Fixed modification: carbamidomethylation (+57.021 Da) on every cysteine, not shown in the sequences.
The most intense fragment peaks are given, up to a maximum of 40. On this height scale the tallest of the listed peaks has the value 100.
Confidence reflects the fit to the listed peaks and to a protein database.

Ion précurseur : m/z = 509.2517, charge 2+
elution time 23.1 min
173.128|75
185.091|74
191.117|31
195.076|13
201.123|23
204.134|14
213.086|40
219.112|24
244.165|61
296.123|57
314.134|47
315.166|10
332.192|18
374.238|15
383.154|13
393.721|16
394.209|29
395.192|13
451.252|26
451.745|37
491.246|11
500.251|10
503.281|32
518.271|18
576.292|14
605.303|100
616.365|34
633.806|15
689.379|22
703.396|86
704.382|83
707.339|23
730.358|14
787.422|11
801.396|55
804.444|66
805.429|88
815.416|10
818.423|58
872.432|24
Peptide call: DPTVSWQGK
Match confidence: high
Lower-ranked matches: none found
Modifications: none
Elemental formula: C45H68N12O15
Calculated monoisotopic mass: 1016.4927 Da
Error: -3.8 ppm
Explained intensity: 38%
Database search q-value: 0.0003
Taxon: Saccharomyces cerevisiae
Fragment ions: y(2) (204.134) | y(3) (332.192) | y(4) (518.271) | y(5) (605.303) | b(2) (213.086) | b(3) (314.134) | y(3)-NH3 (315.166) | y(7)-H2O++ (394.209) | b(2)-H2O (195.076) | b(3)-H2O (296.123) | b(4)-H2O (395.192) | a(2) (185.091) | prec-H2O++ (500.251) | internal-TV-CO (173.128) | internal-TV (201.123)
Probably co-isolated: DPTSIENIK, 2+, precursor 508.76. Ions: y(3) (374.238) | y(4) (503.281) | y(5) (616.365) | y(6) (703.396) | y(7) (804.444)

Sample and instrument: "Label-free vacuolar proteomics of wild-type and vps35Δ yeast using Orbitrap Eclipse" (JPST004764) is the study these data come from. Source species: Saccharomyces cerevisiae. The sample: strain: BY4741; material: isolated vacuoles; genotype: vps35 deletion; time: stationary phase. Protein cleavage by trypsin. Tandem mass spectra were obtained on Orbitrap Eclipse by means of HCD fragmentation.